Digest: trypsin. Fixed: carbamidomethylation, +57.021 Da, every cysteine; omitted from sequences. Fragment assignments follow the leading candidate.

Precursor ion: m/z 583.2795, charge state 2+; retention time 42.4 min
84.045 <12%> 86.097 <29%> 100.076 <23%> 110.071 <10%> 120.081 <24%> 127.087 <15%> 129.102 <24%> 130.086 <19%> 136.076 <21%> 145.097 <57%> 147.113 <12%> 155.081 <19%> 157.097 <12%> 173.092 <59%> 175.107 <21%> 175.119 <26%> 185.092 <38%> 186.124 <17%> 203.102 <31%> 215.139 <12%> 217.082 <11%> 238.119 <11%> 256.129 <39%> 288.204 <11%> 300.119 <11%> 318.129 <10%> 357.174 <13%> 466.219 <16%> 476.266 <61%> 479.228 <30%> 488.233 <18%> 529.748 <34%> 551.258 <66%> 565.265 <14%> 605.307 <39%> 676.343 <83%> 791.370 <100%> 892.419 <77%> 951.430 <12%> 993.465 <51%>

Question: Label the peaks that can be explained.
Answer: 791.370 = y7, 676.343 = y6, 892.419 = y8, 476.266 = y4, 173.092 = b2, 145.097 = a2, 993.465 = y9, 256.129 = b3-H2O, 605.307 = y5, 185.092 = int TT-H2O, 203.102 = int TT, 86.097 = L/I immonium, 175.119 = y1, 175.107 = int TT-CO, 155.081 = b2-H2O, 488.233 = y9-H2O++, 357.174 = b4-H2O, 84.045 = E-H2O immonium, 300.119 = int TTD-H2O, 288.204 = y2, 217.082 = int TD, 318.129 = int TTD

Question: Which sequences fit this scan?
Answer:
1. ATTTDAEGMIR | very strong, 99%